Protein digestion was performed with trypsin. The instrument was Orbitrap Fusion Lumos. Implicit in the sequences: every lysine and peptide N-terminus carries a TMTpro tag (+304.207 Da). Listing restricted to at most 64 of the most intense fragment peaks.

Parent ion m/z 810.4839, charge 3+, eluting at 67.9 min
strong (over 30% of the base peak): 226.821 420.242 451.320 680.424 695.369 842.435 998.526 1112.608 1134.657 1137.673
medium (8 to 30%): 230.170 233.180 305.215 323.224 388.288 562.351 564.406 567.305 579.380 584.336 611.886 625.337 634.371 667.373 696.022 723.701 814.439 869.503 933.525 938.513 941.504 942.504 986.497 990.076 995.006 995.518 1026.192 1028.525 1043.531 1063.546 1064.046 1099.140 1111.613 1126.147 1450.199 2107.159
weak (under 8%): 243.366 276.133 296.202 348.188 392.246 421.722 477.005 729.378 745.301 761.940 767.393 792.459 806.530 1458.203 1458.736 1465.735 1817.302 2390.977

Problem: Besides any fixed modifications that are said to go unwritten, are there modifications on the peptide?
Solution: No.

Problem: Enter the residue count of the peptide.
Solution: 14 residues.

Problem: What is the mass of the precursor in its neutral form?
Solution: First m/z − 1.00728, then × 3: 2428.430 Da.

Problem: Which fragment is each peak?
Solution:
m/z 305.22: intact tag
m/z 392.25: b1
m/z 451.32: y1
m/z 564.41: y2
m/z 611.89: b6^2
m/z 634.37: b3
m/z 761.94: b9^2
m/z 806.53: y4
m/z 933.53: b12^2
m/z 990.08: b13^2

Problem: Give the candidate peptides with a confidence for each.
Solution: SLEVGKNGETLELK 0.99